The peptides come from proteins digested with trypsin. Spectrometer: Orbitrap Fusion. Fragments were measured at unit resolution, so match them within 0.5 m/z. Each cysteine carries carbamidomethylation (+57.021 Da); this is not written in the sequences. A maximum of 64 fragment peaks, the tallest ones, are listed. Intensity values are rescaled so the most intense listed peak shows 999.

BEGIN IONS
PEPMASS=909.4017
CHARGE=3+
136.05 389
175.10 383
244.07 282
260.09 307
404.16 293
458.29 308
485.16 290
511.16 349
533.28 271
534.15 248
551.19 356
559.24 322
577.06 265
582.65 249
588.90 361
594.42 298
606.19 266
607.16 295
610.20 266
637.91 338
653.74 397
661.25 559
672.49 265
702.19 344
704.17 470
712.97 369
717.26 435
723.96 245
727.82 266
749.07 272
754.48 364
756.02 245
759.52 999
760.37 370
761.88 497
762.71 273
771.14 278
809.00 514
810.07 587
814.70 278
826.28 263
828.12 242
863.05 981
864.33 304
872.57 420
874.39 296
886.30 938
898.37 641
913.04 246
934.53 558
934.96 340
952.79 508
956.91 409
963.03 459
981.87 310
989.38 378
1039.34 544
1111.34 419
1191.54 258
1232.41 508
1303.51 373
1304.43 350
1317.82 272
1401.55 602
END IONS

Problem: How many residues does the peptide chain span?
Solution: 23 residues in total.

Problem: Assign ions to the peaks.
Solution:
- 404.16: y(3) +WAK
- 533.28: y(4) +E
- 661.25: y(5) +Q
- 760.37: y(6) +V
- 874.39: y(7) +N
- 559.24: y(9)²⁺ +EN
- 1232.41: y(10) +D
- 1303.51: y(11) +A
- 702.19: y(12)²⁺ +V
- 826.28: y(21)³⁺
- 717.26: b(6)
- 864.33: b(7) +F
- 1111.34: b(9) +SC
- 606.19: b(10)²⁺ +V
- 136.05: imm Y
- 1304.43: y(11)+i

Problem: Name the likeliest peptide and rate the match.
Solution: YSNSHQFSCVNVADENNVQEWAK, probability 0.99